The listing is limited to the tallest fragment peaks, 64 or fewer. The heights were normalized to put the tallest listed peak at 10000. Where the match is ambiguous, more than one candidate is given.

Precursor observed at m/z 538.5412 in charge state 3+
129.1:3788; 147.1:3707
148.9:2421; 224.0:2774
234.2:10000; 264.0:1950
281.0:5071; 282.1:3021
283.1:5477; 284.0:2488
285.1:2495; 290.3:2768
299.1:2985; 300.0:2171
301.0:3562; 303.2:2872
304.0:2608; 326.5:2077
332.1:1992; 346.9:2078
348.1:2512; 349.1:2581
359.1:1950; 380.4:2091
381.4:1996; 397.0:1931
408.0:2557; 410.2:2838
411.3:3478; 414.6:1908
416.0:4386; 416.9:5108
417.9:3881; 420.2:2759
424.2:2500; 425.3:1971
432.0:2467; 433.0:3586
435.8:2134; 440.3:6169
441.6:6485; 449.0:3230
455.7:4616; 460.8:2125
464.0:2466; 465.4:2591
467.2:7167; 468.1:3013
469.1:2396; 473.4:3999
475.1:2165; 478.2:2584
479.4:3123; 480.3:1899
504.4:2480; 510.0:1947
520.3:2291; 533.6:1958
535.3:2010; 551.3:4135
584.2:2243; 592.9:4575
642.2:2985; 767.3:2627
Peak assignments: {"y1": 147.1, "y2": 234.2, "y3": 349.1, "y4": 464.0, "y5": 551.3, "y7": 767.3, "y8^2+": 441.6, "b2": 285.1, "a1 or y1-H2O": 129.1, "b4^2+ or b6^3+": 283.1, "b6^2+ or a3": 424.2}
Sequence: RKS(ph)LS(ph)DSESDDSK [0.65]; or RKS(ph)LSDS(ph)ESDDSK [0.25]; or RKSLS(ph)DS(ph)ESDDSK [0.05]
The fragments leave the site open.
Source protein: Chromobox protein homolog 3 (Cbx3, P23198)
Location: 91-103
Taxon: Mus musculus
Measured neutral mass: 1612.602 Da

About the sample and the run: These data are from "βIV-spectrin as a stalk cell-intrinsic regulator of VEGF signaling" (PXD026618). Sample from Mus musculus. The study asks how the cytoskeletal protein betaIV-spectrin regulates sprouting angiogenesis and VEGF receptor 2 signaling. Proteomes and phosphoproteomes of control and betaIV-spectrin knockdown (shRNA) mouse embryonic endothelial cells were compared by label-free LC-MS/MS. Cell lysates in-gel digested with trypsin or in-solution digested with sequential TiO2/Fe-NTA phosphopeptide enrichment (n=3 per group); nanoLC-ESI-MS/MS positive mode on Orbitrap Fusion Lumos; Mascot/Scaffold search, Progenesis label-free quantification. Conditions of this sample: material: endothelial cells; extract: phosphopeptide enrichment, TiO2. Tandem mass spectra were obtained on Orbitrap Fusion Lumos. MS2 resolution: low (0.5 m/z tolerance).